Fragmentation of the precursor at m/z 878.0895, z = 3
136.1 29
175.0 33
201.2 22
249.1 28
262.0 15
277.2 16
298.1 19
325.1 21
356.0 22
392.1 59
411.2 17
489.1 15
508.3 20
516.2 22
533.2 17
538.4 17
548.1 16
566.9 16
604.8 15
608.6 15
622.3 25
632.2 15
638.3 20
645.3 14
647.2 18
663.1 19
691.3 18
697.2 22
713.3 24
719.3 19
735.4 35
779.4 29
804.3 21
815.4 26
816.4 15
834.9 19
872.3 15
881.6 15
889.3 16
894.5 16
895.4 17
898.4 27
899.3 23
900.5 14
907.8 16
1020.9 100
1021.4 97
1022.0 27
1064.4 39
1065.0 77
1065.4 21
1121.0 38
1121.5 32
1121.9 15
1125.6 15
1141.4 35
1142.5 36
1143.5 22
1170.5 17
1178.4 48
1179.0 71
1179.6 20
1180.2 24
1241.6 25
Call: no confident match
Measured neutral mass: 2631.247 Da

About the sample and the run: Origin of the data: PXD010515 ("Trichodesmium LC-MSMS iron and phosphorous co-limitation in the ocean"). The sample analysed here came from Trichodesmium erythraeum IMS101. Digestion protease: trypsin. Mass spectrometer: Orbitrap Fusion. Fragments were measured at unit resolution, so match them within 0.5 m/z.